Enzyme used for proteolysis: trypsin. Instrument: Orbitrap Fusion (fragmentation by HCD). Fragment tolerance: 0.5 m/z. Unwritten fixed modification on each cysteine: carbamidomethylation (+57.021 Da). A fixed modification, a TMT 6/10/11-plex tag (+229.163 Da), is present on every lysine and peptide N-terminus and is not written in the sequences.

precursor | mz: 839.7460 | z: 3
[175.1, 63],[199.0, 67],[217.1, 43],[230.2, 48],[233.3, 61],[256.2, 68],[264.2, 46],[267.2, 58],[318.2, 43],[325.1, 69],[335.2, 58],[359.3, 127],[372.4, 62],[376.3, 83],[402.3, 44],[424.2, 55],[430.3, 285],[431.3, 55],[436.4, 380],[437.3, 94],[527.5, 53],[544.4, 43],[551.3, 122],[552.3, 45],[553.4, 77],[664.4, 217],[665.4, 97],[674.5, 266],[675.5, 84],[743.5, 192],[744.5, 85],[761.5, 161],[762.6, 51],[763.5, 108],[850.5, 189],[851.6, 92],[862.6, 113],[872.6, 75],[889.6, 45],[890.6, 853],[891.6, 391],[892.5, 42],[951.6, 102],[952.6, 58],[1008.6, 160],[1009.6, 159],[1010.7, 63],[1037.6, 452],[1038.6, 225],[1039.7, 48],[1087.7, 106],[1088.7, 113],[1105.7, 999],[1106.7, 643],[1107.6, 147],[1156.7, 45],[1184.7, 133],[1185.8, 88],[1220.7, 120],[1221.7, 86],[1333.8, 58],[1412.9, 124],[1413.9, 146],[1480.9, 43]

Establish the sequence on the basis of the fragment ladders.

The precursor at m/z 839.7460 with charge 3+ has a neutral mass of 2516.216 Da.

From the C-terminus, the y series, with water plus one proton (19.018) as its origin:
y1 175.1: +156.1 = R
y2 335.2: +160.1 = C(+57.02)
y3 436.4: +101.2 = T
y4 551.3: +114.9 = D
y5 664.4: +113.1 = L/I
y6 763.5: +99.1 = V
y7 850.5: +87.0 = S
y8 951.6: +101.1 = T
y9 1008.6: +57.0 = G
y10 1105.7: +97.1 = P
y11 1220.7: +115.0 = D
y12 1333.8: +113.1 = L/I
y13 1480.9: +147.1 = F
Gap from the last y ion to MH+: 1036.3 = an unassigned stretch

From a start of one proton (1.007), the b ions read from the N-terminal end:
b1 359.3: +358.3 = E with the terminal +229.16
b2 430.3: +71.0 = A
b3 527.5: +97.2 = P
b4 674.5: +147.0 = F
b5 761.5: +87.0 = S
b6 890.6: +129.1 = E
b7 1037.6: +147.0 = F
b8 1184.7: +147.1 = F
b10 1412.9: +228.2 = a gap (could be D + L/I, or E + V, or M + P, or N + N, in either order)

matched_peptide = EAPFSEFFLDPGTSVLDTCR; calculated_mass = 2516.210 Da. The steps do not tell L from I, so the letters chosen there are not shown by the ladders.

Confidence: very high
Annotated peaks:
175.1  y1
335.2  y2
436.4  y3
551.3  y4
664.4  y5
763.5  y6
850.5  y7
951.6  y8
1008.6  y9
1105.7  y10
553.4  y10^2
1220.7  y11
1333.8  y12
1480.9  y13
359.3  b1
430.3  b2
527.5  b3
674.5  b4
761.5  b5
890.6  b6
1037.6  b7
1184.7  b8
1412.9  b10
318.2  y2-17
544.4  y10-18^2
743.5  b5-18
872.6  b6-18
862.6  a6
1156.7  a8
431.3  b2 M+1
437.3  y3 M+1
552.3  y4 M+1
665.4  y5 M+1
675.5  b4 M+1
744.5  b5-18 M+1
762.6  b5 M+1
851.6  y7 M+1
891.6  b6 M+1
952.6  y8 M+1
1038.6  b7 M+1
1106.7  y10 M+1
1185.8  b8 M+1
1221.7  y11 M+1